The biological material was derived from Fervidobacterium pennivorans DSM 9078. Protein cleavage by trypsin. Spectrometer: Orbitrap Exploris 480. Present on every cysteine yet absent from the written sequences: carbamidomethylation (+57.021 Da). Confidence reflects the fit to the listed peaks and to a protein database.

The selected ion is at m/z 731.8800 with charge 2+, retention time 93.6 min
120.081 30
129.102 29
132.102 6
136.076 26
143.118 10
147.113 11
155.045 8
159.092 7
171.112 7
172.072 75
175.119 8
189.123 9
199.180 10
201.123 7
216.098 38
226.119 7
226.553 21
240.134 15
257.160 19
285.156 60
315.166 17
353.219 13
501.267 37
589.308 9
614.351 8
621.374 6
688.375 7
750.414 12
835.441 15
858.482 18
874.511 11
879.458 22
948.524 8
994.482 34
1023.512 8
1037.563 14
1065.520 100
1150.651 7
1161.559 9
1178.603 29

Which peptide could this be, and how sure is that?
#1 GNLIADEERYLGL	confident, 99%

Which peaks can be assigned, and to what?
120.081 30 none
129.102 29 none
132.102 6 y1
136.076 26 immonium Y
143.118 10 none
147.113 11 none
155.045 8 b2-NH3
159.092 7 none
171.112 7 y2-H2O
172.072 75 b2
175.119 8 none
189.123 9 y2
199.180 10 none
201.123 7 none
216.098 38 none
226.119 7 none
226.553 21 none
240.134 15 none
257.160 19 a3
285.156 60 b3
315.166 17 none
353.219 13 none
501.267 37 none
589.308 9 none
614.351 8 none
621.374 6 y5
688.375 7 none
750.414 12 y6
835.441 15 none
858.482 18 none
874.511 11 none
879.458 22 y7
948.524 8 none
994.482 34 y8
1023.512 8 none
1037.563 14 none
1065.520 100 y9
1150.651 7 none
1161.559 9 b10
1178.603 29 y10